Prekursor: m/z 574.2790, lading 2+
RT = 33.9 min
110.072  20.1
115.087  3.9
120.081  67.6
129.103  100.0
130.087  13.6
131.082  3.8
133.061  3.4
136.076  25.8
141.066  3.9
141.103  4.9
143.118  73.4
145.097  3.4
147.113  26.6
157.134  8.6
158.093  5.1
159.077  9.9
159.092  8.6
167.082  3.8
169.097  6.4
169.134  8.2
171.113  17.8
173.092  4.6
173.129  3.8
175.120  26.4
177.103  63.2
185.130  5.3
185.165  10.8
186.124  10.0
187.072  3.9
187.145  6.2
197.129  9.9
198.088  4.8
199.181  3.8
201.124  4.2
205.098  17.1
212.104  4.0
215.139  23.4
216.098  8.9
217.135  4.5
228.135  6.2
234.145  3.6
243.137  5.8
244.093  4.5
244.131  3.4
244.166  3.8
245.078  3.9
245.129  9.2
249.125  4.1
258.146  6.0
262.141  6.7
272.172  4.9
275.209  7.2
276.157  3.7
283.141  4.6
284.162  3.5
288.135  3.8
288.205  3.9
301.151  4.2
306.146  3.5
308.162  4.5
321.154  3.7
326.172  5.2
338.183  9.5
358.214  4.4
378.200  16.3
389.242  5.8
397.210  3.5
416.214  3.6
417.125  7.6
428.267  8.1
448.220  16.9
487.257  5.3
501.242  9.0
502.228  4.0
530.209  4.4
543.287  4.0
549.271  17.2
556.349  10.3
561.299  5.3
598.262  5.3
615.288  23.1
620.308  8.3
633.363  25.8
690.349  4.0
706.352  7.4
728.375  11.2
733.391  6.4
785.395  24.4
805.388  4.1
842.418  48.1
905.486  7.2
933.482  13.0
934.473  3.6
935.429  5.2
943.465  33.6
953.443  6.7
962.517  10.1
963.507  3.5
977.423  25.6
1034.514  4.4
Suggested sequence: GFTGGLNYYR (very high)
Molecular formula: C53H74N14O15
Monoisotopic mass: 1146.5458 Da
Precursor error: -2.1 ppm
Bond coverage: 8 of 9
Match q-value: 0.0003
Neutral mass: 1146.543 Da
Stretches of unproven order: G1-F2
Peak annotations: {"120.081": "F immonium", "177.103": "a2", "842.418": "y7", "943.465": "y8", "175.120": "y1", "136.076": "Y immonium", "785.395": "y6", "615.288": "y4", "205.098": "b2", "448.220": "internal GLNY", "728.375": "y5", "338.183": "y2", "501.242": "y3", "216.098": "internal TGG", "228.135": "internal GGL", "598.262": "y4-NH3", "158.093": "y1-NH3", "198.088": "internal TGG-H2O", "288.135": "b3-H2O", "321.154": "y2-NH3", "306.146": "b3"}

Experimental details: Digest: trypsin. Fragmentation used: HCD.